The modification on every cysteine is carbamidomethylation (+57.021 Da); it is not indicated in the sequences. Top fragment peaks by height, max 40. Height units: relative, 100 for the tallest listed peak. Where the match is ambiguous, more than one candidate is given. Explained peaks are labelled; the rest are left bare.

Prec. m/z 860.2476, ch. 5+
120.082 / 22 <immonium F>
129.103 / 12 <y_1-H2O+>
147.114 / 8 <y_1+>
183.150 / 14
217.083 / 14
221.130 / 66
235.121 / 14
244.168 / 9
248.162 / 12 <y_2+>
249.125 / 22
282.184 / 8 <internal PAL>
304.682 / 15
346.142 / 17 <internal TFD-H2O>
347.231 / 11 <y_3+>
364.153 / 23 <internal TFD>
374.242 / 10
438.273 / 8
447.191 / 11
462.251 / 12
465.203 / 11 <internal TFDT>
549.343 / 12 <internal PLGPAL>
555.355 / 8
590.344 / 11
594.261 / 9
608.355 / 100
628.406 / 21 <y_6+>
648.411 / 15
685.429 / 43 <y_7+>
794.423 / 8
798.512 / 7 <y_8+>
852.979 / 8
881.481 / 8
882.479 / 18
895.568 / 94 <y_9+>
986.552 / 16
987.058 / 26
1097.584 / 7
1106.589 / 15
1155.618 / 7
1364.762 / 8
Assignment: [Acetyl]-AHDVSARDWLTRRNGKQWLLGKTFDTFCPLGPALVTK
Chance of being right: 60%

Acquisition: Taxon: Homo sapiens. The spectra were recorded with HCD fragmentation.